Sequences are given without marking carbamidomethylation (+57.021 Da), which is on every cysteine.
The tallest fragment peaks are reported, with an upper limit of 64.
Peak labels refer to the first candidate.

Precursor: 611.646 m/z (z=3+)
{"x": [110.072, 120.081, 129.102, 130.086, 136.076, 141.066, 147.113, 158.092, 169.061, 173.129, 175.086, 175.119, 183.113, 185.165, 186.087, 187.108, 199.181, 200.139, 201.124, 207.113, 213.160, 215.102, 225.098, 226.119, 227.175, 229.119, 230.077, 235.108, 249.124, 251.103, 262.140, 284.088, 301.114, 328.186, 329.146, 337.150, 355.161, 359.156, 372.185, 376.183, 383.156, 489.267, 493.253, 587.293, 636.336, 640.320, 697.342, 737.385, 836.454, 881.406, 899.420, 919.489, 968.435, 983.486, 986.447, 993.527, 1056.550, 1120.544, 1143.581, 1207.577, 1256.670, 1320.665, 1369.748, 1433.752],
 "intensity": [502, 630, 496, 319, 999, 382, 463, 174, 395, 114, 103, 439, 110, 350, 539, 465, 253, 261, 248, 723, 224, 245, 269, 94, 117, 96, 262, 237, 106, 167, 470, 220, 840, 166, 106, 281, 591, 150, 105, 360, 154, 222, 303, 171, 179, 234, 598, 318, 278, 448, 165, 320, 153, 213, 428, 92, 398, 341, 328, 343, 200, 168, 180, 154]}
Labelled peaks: 147.113 = y1+; 262.140 = y2+; 376.183 = y3+; 489.267 = y4+; 636.336 = y5+; 737.385 = y6+; 836.454 = y7+; 983.486 = y8+; 1120.544 = y9+; 1207.577 = y10+; 1320.665 = y11+; 1433.752 = y12+; 186.087 = b2+; 301.114 = b3+; 129.102 = y1-H2O+; 130.086 = y1-NH3+; 359.156 = y3-NH3+; 919.489 = y8-CH4SO+; 1056.550 = y9-CH4SO+; 1143.581 = y10-CH4SO+; 1256.670 = y11-CH4SO+; 1369.748 = y12-CH4SO+; 169.061 = b2-NH3+; 284.088 = b3-NH3+; 383.156 = b4-NH3+; 158.092 = a2+; 328.186 = DVI internal; 329.146 = NDV internal; 110.072 = H immonium; 120.081 = F immonium
Assignment: ANDVILSHM[Oxidation]VTFLNDK
ID confidence: very strong
Not ruled out: none in contention
Chemical formula: C80H129N21O26S
Monoisotopic mass: 1831.9138 Da
Explained intensity: 49%
Bonds covered: 14 of 15
Observed mass: 1831.916 Da
Order not shown by the fragments: A1-N2

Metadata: Organisms in this study: Spodoptera frugiperda and Trichoplusia ni. Sample conditions: strain: Sf21; material: cells; extract: tryptic peptides, high pH reversed-phase prefractionated; method: MaxQuant Andromeda peak list, HCD FTMS. Cleaved with trypsin. Where isotope peaks gave a fragment's charge, it was converted to its singly charged m/z.